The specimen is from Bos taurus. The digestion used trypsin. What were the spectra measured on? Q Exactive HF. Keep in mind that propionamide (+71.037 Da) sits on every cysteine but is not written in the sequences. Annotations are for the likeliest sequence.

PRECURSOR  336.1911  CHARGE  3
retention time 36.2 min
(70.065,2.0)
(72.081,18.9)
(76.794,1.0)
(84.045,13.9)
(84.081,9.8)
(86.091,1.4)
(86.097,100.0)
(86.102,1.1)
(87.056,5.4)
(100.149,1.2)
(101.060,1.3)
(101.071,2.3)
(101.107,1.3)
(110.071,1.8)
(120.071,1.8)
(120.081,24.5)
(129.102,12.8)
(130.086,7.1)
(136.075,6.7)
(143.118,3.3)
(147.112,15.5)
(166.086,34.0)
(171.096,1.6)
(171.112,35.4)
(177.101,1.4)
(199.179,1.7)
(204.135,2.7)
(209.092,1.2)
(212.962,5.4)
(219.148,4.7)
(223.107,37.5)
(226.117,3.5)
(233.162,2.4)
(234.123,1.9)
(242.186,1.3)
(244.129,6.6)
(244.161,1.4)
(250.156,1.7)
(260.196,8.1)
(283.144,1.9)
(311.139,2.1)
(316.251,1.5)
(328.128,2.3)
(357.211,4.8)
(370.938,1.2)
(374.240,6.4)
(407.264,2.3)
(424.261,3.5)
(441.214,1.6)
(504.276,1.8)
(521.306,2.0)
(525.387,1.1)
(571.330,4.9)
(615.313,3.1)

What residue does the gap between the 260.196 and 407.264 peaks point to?
For a gap of 147.068, the match is phenylalanine (F), with residue mass 147.068.

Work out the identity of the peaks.
147.11 (y1); 260.20 (y2); 407.26 (y3); 204.14 (y3(2+)); 521.31 (y4); 244.13 (b2); 357.21 (b3); 129.10 (y1-H2O); 130.09 (y1-NH3); 242.19 (y2-H2O); 504.28 (y4-NH3); 226.12 (b2-H2O); 101.11 (a1); 84.05 (Imm-E-H2O); 84.08 (Imm-K-NH3); 86.10 (Imm-L/I); 87.06 (Imm-N); 120.08 (Imm-F)

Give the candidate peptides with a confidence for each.
#1 KDLENFLK (confidence 99%)

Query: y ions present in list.
y1, y2, y3 and y4.